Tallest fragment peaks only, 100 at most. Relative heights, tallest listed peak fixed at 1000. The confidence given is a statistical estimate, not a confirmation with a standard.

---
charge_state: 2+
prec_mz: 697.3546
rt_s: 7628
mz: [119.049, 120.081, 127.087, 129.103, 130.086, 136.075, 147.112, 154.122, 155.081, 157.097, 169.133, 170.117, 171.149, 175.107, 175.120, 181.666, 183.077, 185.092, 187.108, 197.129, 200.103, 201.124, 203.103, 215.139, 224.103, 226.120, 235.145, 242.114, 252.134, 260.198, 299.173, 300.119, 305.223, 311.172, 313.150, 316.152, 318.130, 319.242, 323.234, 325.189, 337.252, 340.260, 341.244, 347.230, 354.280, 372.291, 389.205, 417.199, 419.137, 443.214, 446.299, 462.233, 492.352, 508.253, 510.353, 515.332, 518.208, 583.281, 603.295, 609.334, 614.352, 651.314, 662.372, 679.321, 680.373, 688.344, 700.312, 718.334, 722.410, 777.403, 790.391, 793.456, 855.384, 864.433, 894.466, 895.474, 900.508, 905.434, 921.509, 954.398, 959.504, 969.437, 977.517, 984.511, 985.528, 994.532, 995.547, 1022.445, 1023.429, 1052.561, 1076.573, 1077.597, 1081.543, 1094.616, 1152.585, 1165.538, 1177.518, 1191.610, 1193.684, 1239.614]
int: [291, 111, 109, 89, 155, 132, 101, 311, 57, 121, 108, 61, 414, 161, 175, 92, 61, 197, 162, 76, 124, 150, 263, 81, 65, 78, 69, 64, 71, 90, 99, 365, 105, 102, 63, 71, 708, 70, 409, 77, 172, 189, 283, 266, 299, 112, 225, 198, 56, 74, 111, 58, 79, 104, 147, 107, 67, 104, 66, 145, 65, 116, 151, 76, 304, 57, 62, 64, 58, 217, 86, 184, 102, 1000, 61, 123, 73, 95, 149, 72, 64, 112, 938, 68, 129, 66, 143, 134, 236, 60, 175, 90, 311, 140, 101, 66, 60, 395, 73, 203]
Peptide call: TTDVLSDTDVSLK
How sure: almost certain, 99%
Modifications: none
Molecular formula: C58H100N14O25
Calculated mass: 1392.6984 Da
Precursor mass error: -2.7 ppm
Share of listed intensity explained: 38%
Cleavages seen: 10 of 12
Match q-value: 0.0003
Observed mass: 1392.695 Da
Assigned peaks: 147.112 [y1] | 260.198 [y2] | 347.230 [y3] | 446.299 [y4] | 662.372 [y6] | 777.403 [y7] | 389.205 [y7^2+] | 864.433 [y8] | 977.517 [y9] | 1076.573 [y10] | 1191.610 [y11] | 203.103 [b2] | 318.130 [b3] | 417.199 [b4] | 129.103 [y1-18] | 130.086 [y1-17] | 959.504 [y9-18] | 185.092 [b2-18] | 300.119 [b3-18] | 175.107 [a2] | 688.344 [precursor-18^2+] | 316.152 [int TDV]

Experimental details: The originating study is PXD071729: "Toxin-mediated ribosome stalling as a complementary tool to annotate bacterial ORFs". The sample was taken from Mycobacterium tuberculosis H37Rv. Protein cleavage by trypsin. Acquisition instrument: Orbitrap Eclipse.